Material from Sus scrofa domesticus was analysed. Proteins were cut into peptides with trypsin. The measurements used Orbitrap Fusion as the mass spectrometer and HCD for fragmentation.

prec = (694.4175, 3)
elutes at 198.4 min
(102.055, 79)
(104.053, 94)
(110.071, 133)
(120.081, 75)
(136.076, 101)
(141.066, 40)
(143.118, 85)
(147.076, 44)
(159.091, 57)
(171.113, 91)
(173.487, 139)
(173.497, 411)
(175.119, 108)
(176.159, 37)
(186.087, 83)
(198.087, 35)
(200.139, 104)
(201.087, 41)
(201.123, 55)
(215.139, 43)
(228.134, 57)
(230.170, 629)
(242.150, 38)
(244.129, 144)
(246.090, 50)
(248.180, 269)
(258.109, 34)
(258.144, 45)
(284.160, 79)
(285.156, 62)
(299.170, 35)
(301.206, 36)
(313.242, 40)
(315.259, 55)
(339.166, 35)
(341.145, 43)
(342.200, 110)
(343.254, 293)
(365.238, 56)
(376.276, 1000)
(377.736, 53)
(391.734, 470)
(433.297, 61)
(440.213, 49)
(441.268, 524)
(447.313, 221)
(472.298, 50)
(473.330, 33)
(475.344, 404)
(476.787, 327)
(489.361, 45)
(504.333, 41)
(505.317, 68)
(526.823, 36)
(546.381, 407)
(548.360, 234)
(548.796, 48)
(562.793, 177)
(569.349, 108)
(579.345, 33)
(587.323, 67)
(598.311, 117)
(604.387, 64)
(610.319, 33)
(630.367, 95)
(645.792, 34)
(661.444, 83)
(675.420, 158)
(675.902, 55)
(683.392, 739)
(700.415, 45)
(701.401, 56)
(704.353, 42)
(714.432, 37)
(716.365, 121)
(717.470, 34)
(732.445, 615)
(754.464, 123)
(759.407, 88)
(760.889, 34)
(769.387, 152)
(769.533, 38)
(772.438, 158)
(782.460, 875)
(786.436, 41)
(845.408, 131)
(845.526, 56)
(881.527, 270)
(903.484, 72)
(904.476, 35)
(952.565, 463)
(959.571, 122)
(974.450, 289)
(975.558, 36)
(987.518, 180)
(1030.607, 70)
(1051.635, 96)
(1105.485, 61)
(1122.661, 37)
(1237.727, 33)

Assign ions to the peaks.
{"376.276": "y1 +K(tmt)", "475.344": "y2 +V", "546.381": "y3 +A", "675.420": "y4 +E", "732.445": "y5 +G", "845.526": "y6 +L", "959.571": "y7 +N", "1030.607": "y8 +A", "343.254": "b1 +(tmt)-L", "569.349": "b3 +PE", "683.392": "b4 +N", "782.460": "b5 +V", "881.527": "b6 +V", "952.565": "b7 +A", "1051.635": "b8 +V", "1122.661": "b9 +A", "714.432": "y5-H2O", "315.259": "a1", "754.464": "a5", "143.118": "int. VA-CO", "171.113": "int. VA", "186.087": "int. AN", "200.139": "int. NL-CO", "201.087": "int. EA", "228.134": "int. NL", "242.150": "int. AVA", "258.109": "int. GEA", "285.156": "int. VAN", "299.170": "int. ANL", "341.145": "int. PEN", "440.213": "int. PENV", "610.319": "int. PENVVA", "102.055": "imm E", "230.170": "intact tag"}

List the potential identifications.
(tmt)-LPENVVAVANLGEAVK(tmt) (confidence 0.99)